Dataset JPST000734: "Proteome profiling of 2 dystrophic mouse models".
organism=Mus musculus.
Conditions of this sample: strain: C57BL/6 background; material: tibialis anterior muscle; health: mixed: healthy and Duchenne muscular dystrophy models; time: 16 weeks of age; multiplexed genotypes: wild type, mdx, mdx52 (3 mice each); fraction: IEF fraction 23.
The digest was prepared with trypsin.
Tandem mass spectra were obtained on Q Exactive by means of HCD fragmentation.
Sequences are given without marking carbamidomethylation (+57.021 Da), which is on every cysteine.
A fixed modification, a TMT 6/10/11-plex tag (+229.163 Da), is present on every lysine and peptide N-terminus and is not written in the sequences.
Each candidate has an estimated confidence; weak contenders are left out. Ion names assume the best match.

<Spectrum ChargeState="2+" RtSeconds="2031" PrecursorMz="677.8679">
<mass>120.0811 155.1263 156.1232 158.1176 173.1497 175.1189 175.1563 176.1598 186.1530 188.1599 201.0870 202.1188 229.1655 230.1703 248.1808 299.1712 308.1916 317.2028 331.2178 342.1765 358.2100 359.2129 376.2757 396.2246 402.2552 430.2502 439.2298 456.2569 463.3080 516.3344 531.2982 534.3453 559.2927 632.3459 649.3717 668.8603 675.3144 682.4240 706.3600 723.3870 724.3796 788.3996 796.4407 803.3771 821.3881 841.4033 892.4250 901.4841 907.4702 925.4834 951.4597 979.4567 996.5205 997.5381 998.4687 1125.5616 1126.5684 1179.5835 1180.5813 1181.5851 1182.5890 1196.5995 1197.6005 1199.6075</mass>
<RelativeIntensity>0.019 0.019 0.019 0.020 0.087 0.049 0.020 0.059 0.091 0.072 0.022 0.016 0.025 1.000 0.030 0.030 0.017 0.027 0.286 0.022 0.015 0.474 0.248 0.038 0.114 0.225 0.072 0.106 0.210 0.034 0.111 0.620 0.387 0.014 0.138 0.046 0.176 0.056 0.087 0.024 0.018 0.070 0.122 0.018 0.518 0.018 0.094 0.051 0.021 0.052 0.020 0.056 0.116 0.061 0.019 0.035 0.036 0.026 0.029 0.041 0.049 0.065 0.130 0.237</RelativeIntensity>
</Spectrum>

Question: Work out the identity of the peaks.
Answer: 376.2757 [y1 +K] | 463.3080 [y2 +S] | 534.3453 [y3 +A] | 649.3717 [y4 +D] | 796.4407 [y5 +F] | 925.4834 [y6 +E] | 996.5205 [y7 +A] | 359.2129 [b1 +E] | 430.2502 [b2 +A] | 559.2927 [b3 +E] | 706.3600 [b4 +F] | 821.3881 [b5 +D] | 892.4250 [b6 +A] | 979.4567 [b7 +S] | 516.3344 [y3-H2O] | 632.3459 [y4-NH3] | 907.4702 [y6-H2O] | 803.3771 [b5-H2O] | 331.2178 [a1] | 402.2552 [a2] | 531.2982 [a3] | 951.4597 [a7] | 668.8603 [p-H2O^2+] | 201.0870 [AE internal] | 120.0811 [imm(F)] | 230.1703 [cleaved tag]

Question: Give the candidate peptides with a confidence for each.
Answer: EAEFDASK
ID confidence: confident, 99%

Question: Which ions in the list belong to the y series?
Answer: y1, y2, y3, y4, y5, y6 and y7.

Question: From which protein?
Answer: Myosin light chain 3 (Myl3, P09542), residues 43 to 50.

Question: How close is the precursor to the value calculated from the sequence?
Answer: Error in ppm: +2.3 (calculated m/z 677.8664).